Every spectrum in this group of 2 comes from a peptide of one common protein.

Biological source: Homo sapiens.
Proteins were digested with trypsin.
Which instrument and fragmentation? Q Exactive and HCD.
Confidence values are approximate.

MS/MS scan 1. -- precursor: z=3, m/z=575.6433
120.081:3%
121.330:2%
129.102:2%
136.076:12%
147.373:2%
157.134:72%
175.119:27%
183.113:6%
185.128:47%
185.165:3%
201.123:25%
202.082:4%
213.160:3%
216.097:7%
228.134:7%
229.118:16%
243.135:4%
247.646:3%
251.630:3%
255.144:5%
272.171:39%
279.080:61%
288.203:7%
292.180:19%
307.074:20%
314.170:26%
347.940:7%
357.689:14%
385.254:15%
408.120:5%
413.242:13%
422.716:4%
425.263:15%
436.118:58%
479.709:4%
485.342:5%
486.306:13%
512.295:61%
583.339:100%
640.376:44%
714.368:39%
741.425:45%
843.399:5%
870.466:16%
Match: ALEVLNSQETGPTLPR (prob. 99%)
Peak assignments: 157.134 (a2), 185.128 (b2), 741.425 (y7), 640.376 (b6), 272.171 (y2), 175.119 (y1), 314.170 (b3), 201.123 (internal EV-CO), 292.180 (y5^2), 870.466 (y8), 229.118 (internal EV), 385.254 (y3), 486.306 (y4), 413.242 (b4), 216.097 (internal SQ), 228.134 (internal LN), 255.144 (y2-NH3), 243.135 (internal LE), 202.082 (internal NS), 185.165 (internal VL-CO), 213.160 (internal VL)

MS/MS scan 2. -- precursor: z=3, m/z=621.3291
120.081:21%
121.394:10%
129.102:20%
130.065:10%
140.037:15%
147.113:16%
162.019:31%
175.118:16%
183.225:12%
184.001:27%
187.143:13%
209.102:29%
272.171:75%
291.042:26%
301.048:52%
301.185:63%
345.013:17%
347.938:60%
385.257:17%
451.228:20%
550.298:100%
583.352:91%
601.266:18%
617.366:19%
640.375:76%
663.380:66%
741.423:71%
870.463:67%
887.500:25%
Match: HALEVLNSQETGPTLPR (prob. 99%)
Peak assignments: 550.298 (b5), 583.352 (y5), 640.375 (y6), 272.171 (y2), 741.423 (y7), 870.463 (y8), 663.380 (b6), 209.102 (b2), 451.228 (b4), 385.257 (y3), 175.118 (y1)

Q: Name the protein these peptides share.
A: Protein enabled homolog (ENAH, Q8N8S7).

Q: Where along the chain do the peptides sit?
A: HALEVLNSQETGPTLPR (106-122), ALEVLNSQETGPTLPR (107-122).

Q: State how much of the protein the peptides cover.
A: covered=17; length=591 residues; coverage=3%